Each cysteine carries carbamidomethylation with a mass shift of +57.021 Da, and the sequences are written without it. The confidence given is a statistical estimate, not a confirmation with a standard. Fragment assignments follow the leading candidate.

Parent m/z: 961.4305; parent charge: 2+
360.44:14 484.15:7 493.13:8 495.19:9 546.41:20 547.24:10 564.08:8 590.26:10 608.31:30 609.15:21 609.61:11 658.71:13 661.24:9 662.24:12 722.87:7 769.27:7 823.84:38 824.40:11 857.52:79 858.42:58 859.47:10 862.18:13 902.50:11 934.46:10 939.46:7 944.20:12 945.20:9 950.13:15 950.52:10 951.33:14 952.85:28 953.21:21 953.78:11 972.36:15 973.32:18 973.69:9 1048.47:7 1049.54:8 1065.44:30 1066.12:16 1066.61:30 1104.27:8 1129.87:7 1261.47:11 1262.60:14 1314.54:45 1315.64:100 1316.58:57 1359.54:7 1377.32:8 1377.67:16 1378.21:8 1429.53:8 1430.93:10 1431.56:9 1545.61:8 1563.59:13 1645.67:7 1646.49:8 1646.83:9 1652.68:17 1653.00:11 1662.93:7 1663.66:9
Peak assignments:
y3	360.44
b4	493.13
y4	546.41
y4 iso1	547.24
b5-H2O	590.26
b5	608.31
y10^2	609.61
y5	661.24
y14^2	823.84
y7	857.52
b8	950.52
y8	972.36
b9-NH3	1048.47
b9	1065.44
b11	1261.47
y11	1314.54
b12-NH3	1359.54
y12	1429.53
b13-NH3	1545.61
y14	1645.67
y14 iso1	1646.49
Putative peptide: YLTDDPNMDPVDWVNK (confidence 99%)
Modifications: none; Elemental formula: C85H124N20O29S; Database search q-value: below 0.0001; Protein's organism: Prymnesium parvum; Measured neutral mass: 1920.846 Da; Order taken from the database: Y1-L2, T3-D4, N7-M8, P10-V11, V14-K16

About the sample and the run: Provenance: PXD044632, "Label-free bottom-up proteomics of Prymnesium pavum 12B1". Species sampled: Prymnesium parvum. Experimental condition: strain: 12B1; material: lyophilized cell pellet; extract: tryptic peptides (urea/SDS lysate). Protein cleavage by trypsin. Setup: Orbitrap Fusion, CID. Fragment m/z values are accurate only to about 0.5.